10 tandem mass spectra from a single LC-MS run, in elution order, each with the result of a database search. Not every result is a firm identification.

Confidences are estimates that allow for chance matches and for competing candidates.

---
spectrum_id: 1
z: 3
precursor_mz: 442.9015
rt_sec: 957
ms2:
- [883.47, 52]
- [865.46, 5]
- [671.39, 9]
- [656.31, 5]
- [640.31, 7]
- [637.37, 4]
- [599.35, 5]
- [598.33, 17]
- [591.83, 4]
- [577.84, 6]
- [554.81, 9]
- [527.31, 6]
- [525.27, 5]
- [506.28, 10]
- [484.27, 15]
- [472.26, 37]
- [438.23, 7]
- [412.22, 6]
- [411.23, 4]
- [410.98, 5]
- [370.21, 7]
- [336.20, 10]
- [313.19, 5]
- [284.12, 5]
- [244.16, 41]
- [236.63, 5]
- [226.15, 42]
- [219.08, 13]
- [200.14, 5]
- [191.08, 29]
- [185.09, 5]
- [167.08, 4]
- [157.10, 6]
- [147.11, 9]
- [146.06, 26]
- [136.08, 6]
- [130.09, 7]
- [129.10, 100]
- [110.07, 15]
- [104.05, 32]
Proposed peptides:
1) MSPKPDAKPMPK (confidence 99%)
Formula: C58H99N15O16S2; Intensity explained: 83%
Identified fragments: 129.10 is y1-H2O; 883.47 is y8; 226.15 is y2-H2O; 244.16 is y2; 472.26 is y4; 104.05 is immonium M; 191.08 is a2; 598.33 is y11++; 219.08 is b2; 336.20 is y6++; 506.28 is y9++; 147.11 is y1; 554.81 is y10++; 671.39 is y6; 130.09 is y1-NH3; 640.31 is int. PDAKPM; 438.23 is int. PKPD; 370.21 is y10+++; 412.22 is int. KPDA; 157.10 is int. SP-CO; 200.14 is int. AK; 185.09 is int. SP; 656.31 is b6; 313.19 is int. SPK; 865.46 is y8-H2O; 236.63 is y4++; 284.12 is int. PDA; 637.37 is int. PKPDAK; 167.08 is int. SP-H2O

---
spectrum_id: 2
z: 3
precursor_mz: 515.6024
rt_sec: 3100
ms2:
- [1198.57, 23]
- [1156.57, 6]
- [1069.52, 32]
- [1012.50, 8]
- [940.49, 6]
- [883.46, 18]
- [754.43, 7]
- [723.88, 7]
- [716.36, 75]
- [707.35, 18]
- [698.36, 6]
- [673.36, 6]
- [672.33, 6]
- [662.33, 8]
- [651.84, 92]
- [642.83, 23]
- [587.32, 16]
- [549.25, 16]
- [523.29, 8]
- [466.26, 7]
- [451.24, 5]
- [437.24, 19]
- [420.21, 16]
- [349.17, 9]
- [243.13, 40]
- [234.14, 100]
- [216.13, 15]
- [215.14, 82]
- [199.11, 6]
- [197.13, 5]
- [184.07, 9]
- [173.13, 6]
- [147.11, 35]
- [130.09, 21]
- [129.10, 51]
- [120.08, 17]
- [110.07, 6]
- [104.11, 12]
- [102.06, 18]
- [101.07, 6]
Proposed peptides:
1) LEEQNRLLEADSK (confidence 99%)
Formula: C64H109N19O25; Intensity explained: 78%
Identified fragments: 234.14 is y2; 651.84 is y11++; 215.14 is a2; 716.36 is y12++; 129.10 is y1-H2O; 243.13 is b2; 147.11 is y1; 642.83 is y11-H2O++; 130.09 is y1-NH3; 102.06 is immonium E; 707.35 is y12-H2O++; 883.46 is b7; 420.21 is y4; 549.25 is y5; 587.32 is y10++; 216.13 is y2-H2O; 349.17 is y3; 662.33 is y6; 523.29 is y9++; 466.26 is y8++; 101.07 is immonium Q

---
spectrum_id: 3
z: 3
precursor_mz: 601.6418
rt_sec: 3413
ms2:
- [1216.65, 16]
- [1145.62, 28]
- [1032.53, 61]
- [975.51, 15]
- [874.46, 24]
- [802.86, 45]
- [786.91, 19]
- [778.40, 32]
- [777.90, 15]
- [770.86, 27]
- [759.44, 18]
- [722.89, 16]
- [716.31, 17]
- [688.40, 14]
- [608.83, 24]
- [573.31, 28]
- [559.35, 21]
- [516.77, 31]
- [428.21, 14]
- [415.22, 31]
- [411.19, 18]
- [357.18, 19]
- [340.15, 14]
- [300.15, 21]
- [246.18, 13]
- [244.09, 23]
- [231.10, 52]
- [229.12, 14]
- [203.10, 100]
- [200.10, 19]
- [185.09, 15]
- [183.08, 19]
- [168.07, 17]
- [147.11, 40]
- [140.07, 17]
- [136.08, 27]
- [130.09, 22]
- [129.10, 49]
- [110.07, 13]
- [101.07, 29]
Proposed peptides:
1) TEQDLALGTDAEGQKVK (confidence 99%)
Formula: C75H127N21O30; Intensity explained: 76%
Identified fragments: 203.10 is a2; 1032.53 is y10; 231.10 is b2; 129.10 is y1-H2O; 147.11 is y1; 778.40 is y15-NH3++; 516.77 is y10++; 101.07 is immonium Q; 573.31 is y11++; 1145.62 is y11; 770.86 is b15-NH3++; 608.83 is y12++; 874.46 is y8; 244.09 is int. QD; 130.09 is y1-NH3; 559.35 is y5; 300.15 is int. DLA; 786.91 is y15++; 357.18 is int. QDL; 759.44 is y7; 722.89 is y14++; 1216.65 is y12; 975.51 is y9; 777.90 is y15-H2O++; 428.21 is int. QDLA; 229.12 is int. DL; 688.40 is y6; 246.18 is y2

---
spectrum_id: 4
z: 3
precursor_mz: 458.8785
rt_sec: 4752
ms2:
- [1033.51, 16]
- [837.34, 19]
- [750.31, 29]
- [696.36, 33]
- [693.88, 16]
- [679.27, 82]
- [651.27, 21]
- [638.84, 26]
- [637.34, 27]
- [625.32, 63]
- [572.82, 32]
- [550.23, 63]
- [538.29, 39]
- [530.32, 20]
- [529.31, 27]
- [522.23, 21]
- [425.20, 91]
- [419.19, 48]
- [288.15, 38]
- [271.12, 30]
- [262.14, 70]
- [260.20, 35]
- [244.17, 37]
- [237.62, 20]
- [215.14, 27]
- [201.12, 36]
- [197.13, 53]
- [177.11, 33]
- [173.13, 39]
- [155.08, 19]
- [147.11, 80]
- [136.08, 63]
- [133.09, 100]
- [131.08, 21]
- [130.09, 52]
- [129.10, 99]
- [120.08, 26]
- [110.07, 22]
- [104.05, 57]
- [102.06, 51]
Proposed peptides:
1) MRMMEASLYDK (confidence 99%)
Formula: C57H95N15O18S3; Intensity explained: 67%
Identified fragments: 129.10 is y1-H2O; 425.20 is y3; 679.27 is b5; 147.11 is y1; 262.14 is y2; 136.08 is immonium Y; 625.32 is y5; 550.23 is b4; 104.05 is immonium M; 130.09 is y1-NH3; 102.06 is immonium E; 419.19 is b3; 538.29 is y4; 173.13 is int. SL-CO; 288.15 is b2; 201.12 is int. SL; 696.36 is y6; 271.12 is b2-NH3; 750.31 is b6; 522.23 is a4; 651.27 is a5; 837.34 is b7

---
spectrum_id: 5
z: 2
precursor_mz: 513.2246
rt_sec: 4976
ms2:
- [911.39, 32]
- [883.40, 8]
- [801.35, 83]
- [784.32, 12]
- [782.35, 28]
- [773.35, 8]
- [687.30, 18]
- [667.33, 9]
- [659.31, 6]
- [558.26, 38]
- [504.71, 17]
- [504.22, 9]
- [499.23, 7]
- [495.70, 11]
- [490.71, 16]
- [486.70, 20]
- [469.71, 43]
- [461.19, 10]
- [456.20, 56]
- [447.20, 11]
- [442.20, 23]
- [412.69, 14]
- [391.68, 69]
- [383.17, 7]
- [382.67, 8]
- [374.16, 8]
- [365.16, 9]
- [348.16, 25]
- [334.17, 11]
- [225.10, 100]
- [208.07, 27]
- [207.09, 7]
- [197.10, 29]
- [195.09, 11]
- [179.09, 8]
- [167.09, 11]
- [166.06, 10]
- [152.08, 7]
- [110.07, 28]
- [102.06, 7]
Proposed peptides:
1) NEDTMKC[Carbamidomethyl]K (confidence 80%)
Identified fragments: 391.68 is y6++; 456.20 is y7++; 911.39 is y7; 782.35 is y6; 504.71 is parent-NH3++; 334.17 is y5++; 447.20 is y7-H2O++; 504.22 is parent-H2O++; 667.33 is y5; 382.67 is y6-H2O++; 383.17 is y6-NH3++; 102.06 is immonium E

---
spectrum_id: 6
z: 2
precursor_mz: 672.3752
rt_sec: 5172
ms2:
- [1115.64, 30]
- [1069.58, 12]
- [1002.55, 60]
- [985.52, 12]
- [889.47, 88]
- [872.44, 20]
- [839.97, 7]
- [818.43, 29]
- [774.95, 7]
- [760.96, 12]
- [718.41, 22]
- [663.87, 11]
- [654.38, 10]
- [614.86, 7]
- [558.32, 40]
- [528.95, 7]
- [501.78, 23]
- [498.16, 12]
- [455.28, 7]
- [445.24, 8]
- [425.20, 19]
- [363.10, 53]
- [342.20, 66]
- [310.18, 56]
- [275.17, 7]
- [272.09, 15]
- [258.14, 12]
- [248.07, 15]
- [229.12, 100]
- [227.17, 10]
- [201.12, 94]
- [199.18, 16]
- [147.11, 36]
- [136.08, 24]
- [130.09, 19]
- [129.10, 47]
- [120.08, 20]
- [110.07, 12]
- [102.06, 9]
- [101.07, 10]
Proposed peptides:
1) DILIAC[Carbamidomethyl]RLNQK (confidence 99%)
Formula: C57H102N18O17S; Intensity explained: 71%
Identified fragments: 229.12 is b2; 201.12 is a2; 889.47 is y7; 342.20 is b3; 1002.55 is y8; 129.10 is y1-H2O; 558.32 is y9++; 147.11 is y1; 1115.64 is y9; 818.43 is y6; 501.78 is y8++; 872.44 is y7-NH3; 130.09 is y1-NH3; 199.18 is int. IL-CO; 985.52 is y8-NH3; 258.14 is y2-NH3; 1069.58 is b9; 101.07 is immonium Q; 227.17 is int. IL; 445.24 is y7++; 275.17 is y2; 614.86 is y10++; 455.28 is b4

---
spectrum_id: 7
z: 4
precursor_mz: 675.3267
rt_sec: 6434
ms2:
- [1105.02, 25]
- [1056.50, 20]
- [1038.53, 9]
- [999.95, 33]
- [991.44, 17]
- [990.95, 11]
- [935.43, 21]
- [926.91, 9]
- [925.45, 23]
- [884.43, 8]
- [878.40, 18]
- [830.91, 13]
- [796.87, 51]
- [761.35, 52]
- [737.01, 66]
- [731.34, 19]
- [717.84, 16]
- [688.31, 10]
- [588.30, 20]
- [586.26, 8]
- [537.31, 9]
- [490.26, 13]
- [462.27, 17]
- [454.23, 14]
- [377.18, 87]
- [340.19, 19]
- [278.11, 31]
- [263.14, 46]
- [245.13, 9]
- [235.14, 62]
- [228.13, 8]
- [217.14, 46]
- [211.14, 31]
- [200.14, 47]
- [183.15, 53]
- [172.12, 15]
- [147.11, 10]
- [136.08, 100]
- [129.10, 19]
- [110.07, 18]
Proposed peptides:
1) VYNIPLENYASGSDHLGSHERPDK (confidence 99%)
Formula: C117H176N34O40; Intensity explained: 88%
Identified fragments: 136.08 is immonium Y; 377.18 is b3; 737.01 is y20+++; 235.14 is a2; 183.15 is int. IP-CO; 761.35 is y14++; 796.87 is y15++; 200.14 is int. NI-CO; 263.14 is b2; 999.95 is y18++; 278.11 is int. YN; 211.14 is int. IP; 1105.02 is y20++; 925.45 is y8; 935.43 is y17++; 1056.50 is y19++; 588.30 is y10++; 129.10 is y1-H2O; 340.19 is int. PLE; 110.07 is immonium H; 878.40 is y16++; 462.27 is a4; 991.44 is y18-NH3++; 717.84 is y13++; 454.23 is int. PLEN; 490.26 is b4; 990.95 is y18-H2O++; 147.11 is y1; 926.91 is y17-NH3++; 245.13 is b2-H2O; 1038.53 is y9; 228.13 is int. NI

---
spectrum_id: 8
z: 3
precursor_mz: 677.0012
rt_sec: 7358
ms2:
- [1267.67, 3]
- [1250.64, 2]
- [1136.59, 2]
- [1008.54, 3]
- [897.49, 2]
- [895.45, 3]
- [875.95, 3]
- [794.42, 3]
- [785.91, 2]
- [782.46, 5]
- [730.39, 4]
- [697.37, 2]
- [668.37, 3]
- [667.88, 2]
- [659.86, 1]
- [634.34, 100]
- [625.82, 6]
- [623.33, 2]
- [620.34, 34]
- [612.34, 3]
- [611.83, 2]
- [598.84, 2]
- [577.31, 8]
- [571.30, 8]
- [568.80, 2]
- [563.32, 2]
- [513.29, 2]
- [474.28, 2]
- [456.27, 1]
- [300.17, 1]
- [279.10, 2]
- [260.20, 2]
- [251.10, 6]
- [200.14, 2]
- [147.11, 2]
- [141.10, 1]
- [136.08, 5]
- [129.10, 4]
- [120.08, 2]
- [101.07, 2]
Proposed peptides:
1) DYYQTLGLARGASDEEIK (confidence 90%)
Formula: C88H137N23O32; Intensity explained: 15%
Identified fragments: 251.10 is a2; 136.08 is immonium Y; 730.39 is y14++; 129.10 is y1-H2O; 875.95 is y16++; 794.42 is y15++; 147.11 is y1; 623.33 is y12++; 279.10 is b2; 101.07 is immonium Q; 260.20 is y2; 785.91 is y15-NH3++

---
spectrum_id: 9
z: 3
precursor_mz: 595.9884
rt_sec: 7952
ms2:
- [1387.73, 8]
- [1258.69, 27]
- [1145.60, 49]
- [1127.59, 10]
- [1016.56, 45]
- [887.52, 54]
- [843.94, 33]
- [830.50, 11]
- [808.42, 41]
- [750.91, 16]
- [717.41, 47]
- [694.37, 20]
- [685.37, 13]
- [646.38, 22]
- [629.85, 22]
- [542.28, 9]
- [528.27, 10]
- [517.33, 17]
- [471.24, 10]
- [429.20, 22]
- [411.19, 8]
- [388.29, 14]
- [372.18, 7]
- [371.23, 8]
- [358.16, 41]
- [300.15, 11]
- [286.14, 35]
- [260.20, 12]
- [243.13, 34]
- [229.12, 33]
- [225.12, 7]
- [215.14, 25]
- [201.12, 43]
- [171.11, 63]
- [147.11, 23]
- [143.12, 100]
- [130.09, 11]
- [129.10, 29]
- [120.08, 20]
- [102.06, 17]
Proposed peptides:
1) VADLELEEGLAEEKLK (confidence 99%)
Formula: C78H132N18O29; Intensity explained: 96%
Identified fragments: 143.12 is a2; 171.11 is b2; 887.52 is y8; 1145.60 is y10; 717.41 is y6; 1016.56 is y9; 201.12 is int. DL-CO; 808.42 is y14++; 358.16 is int. DLE; 286.14 is b3; 243.13 is int. LE; 843.94 is y15++; 229.12 is int. DL; 129.10 is y1-H2O; 1258.69 is y11; 215.14 is int. LE-CO; 147.11 is y1; 646.38 is y5; 629.85 is y11++; 429.20 is int. ADLE; 694.37 is y12++; 517.33 is y4; 102.06 is immonium E; 750.91 is y13++; 388.29 is y3; 685.37 is y12-H2O++; 260.20 is y2; 830.50 is y7; 300.15 is int. ADL; 130.09 is y1-NH3; 471.24 is int. DLEL; 1127.59 is y10-H2O; 528.27 is b5; 371.23 is int. EKL; 1387.73 is y12; 225.12 is int. LE-H2O; 372.18 is int. ELE

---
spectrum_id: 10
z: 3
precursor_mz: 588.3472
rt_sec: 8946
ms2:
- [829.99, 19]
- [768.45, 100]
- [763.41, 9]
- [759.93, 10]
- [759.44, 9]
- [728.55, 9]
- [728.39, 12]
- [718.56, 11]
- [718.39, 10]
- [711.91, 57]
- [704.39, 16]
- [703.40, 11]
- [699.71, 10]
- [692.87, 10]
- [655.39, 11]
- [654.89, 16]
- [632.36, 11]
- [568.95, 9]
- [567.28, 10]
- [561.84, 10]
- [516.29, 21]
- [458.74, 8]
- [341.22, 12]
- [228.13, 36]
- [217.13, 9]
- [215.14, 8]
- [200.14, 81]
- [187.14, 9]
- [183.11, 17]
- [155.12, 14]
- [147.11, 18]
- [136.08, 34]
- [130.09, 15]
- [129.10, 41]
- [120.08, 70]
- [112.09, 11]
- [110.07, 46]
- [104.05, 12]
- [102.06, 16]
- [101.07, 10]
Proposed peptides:
1) NLLNSVIGRALGISHAK (confidence 90%)
Formula: C77H135N25O22; Intensity explained: 55%
Identified fragments: 768.45 is y15++; 200.14 is a2; 711.91 is y14++; 110.07 is immonium H; 129.10 is y1-H2O; 228.13 is b2; 147.11 is y1; 654.89 is y13++; 130.09 is y1-NH3; 341.22 is b3; 703.40 is y14-NH3++; 112.09 is immonium R-NH3; 561.84 is y11++; 759.44 is y15-H2O++

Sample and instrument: In terms of species, the sample is from Homo sapiens. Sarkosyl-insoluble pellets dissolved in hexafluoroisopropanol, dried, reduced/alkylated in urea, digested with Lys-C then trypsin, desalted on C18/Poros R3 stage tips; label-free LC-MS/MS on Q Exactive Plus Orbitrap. The digest was prepared with trypsin. Ions fragmented via HCD.